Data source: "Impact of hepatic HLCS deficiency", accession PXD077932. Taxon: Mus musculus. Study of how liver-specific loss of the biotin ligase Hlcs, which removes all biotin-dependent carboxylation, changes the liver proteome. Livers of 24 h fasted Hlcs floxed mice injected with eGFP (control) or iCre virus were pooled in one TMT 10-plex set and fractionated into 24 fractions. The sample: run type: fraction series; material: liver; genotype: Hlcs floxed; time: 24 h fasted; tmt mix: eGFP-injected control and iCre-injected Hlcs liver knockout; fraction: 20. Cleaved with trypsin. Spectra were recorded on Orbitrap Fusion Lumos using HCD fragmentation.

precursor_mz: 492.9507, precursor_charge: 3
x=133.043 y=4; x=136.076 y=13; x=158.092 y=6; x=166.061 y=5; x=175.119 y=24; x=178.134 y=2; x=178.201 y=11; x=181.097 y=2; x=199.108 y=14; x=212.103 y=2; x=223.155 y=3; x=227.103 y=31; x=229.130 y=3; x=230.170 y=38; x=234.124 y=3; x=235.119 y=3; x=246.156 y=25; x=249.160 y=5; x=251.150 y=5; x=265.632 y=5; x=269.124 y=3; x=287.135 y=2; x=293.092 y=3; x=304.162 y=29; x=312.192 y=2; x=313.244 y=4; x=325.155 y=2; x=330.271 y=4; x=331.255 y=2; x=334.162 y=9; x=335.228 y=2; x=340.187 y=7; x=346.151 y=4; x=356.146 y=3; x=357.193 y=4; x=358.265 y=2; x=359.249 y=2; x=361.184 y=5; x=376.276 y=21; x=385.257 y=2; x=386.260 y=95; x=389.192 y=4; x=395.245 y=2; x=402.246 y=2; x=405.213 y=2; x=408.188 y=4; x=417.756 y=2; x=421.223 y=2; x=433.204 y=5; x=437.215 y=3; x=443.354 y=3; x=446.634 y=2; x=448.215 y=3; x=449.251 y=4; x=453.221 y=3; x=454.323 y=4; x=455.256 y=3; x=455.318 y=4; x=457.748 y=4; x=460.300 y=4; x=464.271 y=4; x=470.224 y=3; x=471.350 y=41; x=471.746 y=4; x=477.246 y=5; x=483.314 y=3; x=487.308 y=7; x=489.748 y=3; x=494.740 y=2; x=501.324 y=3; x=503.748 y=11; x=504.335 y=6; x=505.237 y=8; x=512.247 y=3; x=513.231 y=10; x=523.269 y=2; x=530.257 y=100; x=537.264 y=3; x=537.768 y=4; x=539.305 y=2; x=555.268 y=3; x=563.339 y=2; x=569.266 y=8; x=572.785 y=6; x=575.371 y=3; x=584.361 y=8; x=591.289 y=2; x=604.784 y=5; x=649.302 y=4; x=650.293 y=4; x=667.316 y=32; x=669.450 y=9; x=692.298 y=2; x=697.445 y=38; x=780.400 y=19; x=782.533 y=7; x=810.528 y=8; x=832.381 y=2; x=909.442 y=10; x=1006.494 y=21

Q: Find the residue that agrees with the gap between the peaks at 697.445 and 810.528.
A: The spacing of 113.083 matches leucine or isoleucine (L/I), whose residue mass is 113.084.

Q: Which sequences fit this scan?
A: IK(tmt)PEIHPEER
Confidence: very high

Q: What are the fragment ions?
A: 158.092 = y1-NH3, 175.119 = y1, 199.108 = internal PE-CO, 223.155 = internal IH-CO, 227.103 = internal PE, 230.170 = tag ion, 235.119 = internal HP, 251.150 = internal IH, 265.632 = y4 2+, 287.135 = y2-NH3, 304.162 = y2, 325.155 = y5-H2O 2+, 334.162 = y5 2+, 340.187 = internal PEI, 356.146 = internal PEE, 433.204 = y3, 443.354 = a2, 454.323 = b2-NH3, 455.256 = y9 3+, 455.318 = internal K(tmt)P, 471.350 = b2, 477.246 = internal PEIH, 503.748 = y8 2+, 512.247 = y4-H2O, 513.231 = y4-NH3, 530.257 = y4, 584.361 = internal K(tmt)PE, 649.302 = y5-H2O, 650.293 = y5-NH3, 667.316 = y5, 669.450 = a4, 697.445 = b4, 780.400 = y6, 782.533 = a5, 810.528 = b5, 909.442 = y7, 1006.494 = y8